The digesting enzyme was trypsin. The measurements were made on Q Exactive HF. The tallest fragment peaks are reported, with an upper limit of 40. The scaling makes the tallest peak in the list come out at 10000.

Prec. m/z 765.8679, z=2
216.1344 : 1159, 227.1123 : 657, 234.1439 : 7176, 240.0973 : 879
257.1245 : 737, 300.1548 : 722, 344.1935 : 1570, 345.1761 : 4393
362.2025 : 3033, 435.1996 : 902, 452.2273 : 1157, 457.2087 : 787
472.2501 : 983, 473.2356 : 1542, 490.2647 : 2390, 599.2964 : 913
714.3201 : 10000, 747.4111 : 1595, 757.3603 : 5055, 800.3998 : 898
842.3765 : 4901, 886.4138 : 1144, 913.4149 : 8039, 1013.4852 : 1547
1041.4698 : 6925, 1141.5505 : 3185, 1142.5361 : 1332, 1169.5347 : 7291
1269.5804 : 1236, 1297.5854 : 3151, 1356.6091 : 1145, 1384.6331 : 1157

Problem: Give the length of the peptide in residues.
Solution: Its length is 13 residues.

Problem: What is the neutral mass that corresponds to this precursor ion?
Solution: 1529.721 Da. Working: subtract the proton mass 1.00728 from the m/z, then multiply by 2.

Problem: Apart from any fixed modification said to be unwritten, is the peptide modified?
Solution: Yes, the following: cyclisation to pyroglutamate on the N-terminus.

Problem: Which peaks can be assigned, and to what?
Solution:
234.1439 → y2
362.2025 → y3
490.2647 → y4
345.1761 → y6^2+
452.2273 → b4
599.2964 → b5
714.3201 → b6
842.3765 → b7
913.4149 → b8
457.2087 → b8^2+
1041.4698 → b9
1169.5347 → b10
1297.5854 → b11
1384.6331 → b12
216.1344 → y2-H2O
344.1935 → y3-H2O
472.2501 → y4-H2O
473.2356 → y4-NH3
800.3998 → y7-NH3
435.1996 → b4-NH3
757.3603 → precursor-NH3^2+
257.1245 → int QQ

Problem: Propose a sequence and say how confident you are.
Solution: [Gln->pyro-Glu]-QPSRFDQAQQQSK, probability 99%

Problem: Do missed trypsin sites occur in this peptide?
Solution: The enzyme failed to cut after R4, giving a count of 1.

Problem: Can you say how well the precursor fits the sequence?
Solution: The mass error is -0.7 ppm, as the calculated m/z is 765.8684.

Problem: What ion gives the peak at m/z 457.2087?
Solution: m/z 457.2087 is assigned as b8^2+, that is, the first 8 residues (QPSRFDQA), charge 2+.

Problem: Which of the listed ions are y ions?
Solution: y2, y3, y4 and y6.